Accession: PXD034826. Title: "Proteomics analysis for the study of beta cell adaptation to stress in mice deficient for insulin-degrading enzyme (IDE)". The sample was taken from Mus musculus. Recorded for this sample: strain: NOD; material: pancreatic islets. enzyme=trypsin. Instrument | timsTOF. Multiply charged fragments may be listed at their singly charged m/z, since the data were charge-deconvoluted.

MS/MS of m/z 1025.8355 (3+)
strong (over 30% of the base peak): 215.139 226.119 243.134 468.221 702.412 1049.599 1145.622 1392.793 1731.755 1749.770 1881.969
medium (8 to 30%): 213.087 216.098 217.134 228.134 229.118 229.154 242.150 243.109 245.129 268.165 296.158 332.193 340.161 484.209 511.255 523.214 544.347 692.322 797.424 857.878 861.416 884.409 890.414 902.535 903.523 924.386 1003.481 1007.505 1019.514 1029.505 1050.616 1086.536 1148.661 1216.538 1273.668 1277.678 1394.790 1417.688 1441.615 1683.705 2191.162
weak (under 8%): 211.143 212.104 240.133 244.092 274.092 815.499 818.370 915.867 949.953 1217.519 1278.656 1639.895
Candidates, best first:
1. LEDGTEFDSSLPQNQPFVFSLGTGQVIK + a sodium ion in place of a proton (+21.982 Da) (site open), 40%
2. another sequence or form, 60%
Peaks accounted for:
1392.79 → y13+
215.14 → a2+
1049.60 → y10+
468.22 → int PQNQ
702.41 → y7+
243.13 → b2+
902.54 → y9+
1148.66 → y11+
340.16 → int PQN
216.10 → int GTG
1683.71 → b15+
544.35 → y5+
1441.62 → b13+
815.50 → y8+